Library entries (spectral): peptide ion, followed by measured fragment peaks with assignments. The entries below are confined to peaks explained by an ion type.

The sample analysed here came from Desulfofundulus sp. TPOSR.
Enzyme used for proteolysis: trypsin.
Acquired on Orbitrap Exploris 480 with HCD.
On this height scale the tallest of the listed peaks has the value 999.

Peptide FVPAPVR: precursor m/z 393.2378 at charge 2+
<pre>
1) 120.08	397 F immonium
2) 141.10	151 internal PA-CO
3) 169.10	144 internal PA
4) 175.12	56 y1
5) 197.13	12 internal VP
6) 219.15	456 a2
7) 247.15	70 b2
8) 270.17	392 y5^2
9) 354.22	59 y3-NH3
10) 371.24	384 y3
11) 442.28	138 y4
12) 522.31	28 y5-NH3
13) 539.33	999 y5
</pre>
Match confidence: 98%

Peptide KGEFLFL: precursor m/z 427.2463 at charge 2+
<pre>
1) 120.08	999 F immonium
2) 132.10	353 y1
3) 279.17	177 y2
4) 315.17	62 b3
5) 334.14	100 internal GEF
6) 462.24	253 b4
7) 547.33	144 a5
8) 557.31	48 b5-H2O
9) 575.32	521 b5
10) 694.40	92 a6
11) 722.39	155 b6
</pre>
Match confidence: 95%

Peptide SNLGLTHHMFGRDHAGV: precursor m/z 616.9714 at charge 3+
<pre>
1) 110.07	232 H immonium
2) 202.08	762 b2
3) 228.14	100 y3-H2O
4) 315.17	99 b3
5) 355.16	69 b4-NH3
6) 549.95	86 y15^3
7) 563.77	176 y10^2
8) 611.30	195 parent-NH3^3
9) 632.29	134 y11^2
10) 682.82	225 y12^2
11) 711.36	70 y7
12) 739.36	133 y13^2
13) 758.87	141 y14-H2O^2
14) 767.88	999 y14^2
15) 815.91	100 y15-NH3^2
16) 824.42	463 y15^2
17) 858.41	126 y8
18) 989.46	216 y9
19) 1126.52	237 y10
</pre>
Match confidence: 99%